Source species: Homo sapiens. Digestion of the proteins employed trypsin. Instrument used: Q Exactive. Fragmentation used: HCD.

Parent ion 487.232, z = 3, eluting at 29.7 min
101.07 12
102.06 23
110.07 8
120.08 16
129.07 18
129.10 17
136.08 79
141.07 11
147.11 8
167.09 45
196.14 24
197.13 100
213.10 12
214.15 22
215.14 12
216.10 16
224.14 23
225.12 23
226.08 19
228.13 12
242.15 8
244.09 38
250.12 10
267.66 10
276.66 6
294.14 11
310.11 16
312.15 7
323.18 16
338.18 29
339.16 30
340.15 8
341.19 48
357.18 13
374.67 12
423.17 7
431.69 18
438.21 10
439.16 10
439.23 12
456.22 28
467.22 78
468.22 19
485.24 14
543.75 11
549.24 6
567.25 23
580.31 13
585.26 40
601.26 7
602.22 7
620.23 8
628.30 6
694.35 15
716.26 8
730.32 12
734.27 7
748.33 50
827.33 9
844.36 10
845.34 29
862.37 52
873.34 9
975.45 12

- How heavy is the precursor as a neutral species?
  1458.674 Da [(m/z − 1.00728) × 3].

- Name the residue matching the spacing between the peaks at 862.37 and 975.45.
  Gap of 113.08 observed, consistent with residue mass 113.08 for leucine or isoleucine (L/I).

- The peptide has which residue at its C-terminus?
  It is lysine (K).

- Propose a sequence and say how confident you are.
  * QLNEINYEDH(+57.02)K, 0.90

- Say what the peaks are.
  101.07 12 a1
102.06 23 imm. E
110.07 8 imm. H
120.08 16 n/a
129.07 18 n/a
129.10 17 y1-H2O
136.08 79 imm. Y
141.07 11 n/a
147.11 8 y1
167.09 45 n/a
196.14 24 n/a
197.13 100 n/a
213.10 12 n/a
214.15 22 a2
215.14 12 n/a
216.10 16 internal-NE-CO
224.14 23 b2-H2O
225.12 23 b2-NH3
226.08 19 internal-NE-H2O
228.13 12 internal-LN
242.15 8 b2
244.09 38 internal-NE
250.12 10 n/a
267.66 10 n/a
276.66 6 n/a
294.14 11 n/a
310.11 16 internal-DH(+57.02)
312.15 7 n/a
323.18 16 y2-H2O
338.18 29 b3-H2O
339.16 30 b3-NH3
340.15 8 n/a
341.19 48 y2
357.18 13 internal-LNE
374.67 12 y5^2+
423.17 7 y6-NH3^2+
431.69 18 y6^2+
438.21 10 y3-H2O
439.16 10 internal-EDH(+57.02)
439.23 12 n/a
456.22 28 y3
467.22 78 b4-H2O
468.22 19 n/a
485.24 14 b4
543.75 11 y8-H2O^2+
549.24 6 n/a
567.25 23 y4-H2O
580.31 13 b5-H2O
585.26 40 y4
601.26 7 y9-NH3^2+
602.22 7 internal-YEDH(+57.02)
620.23 8 n/a
628.30 6 n/a
694.35 15 b6-H2O
716.26 8 n/a
730.32 12 y5-H2O
734.27 7 n/a
748.33 50 y5
827.33 9 n/a
844.36 10 y6-H2O
845.34 29 y6-NH3
862.37 52 y6
873.34 9 n/a
975.45 12 y7

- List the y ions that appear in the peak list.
  y1, y2, y3, y4, y5, y6 and y7.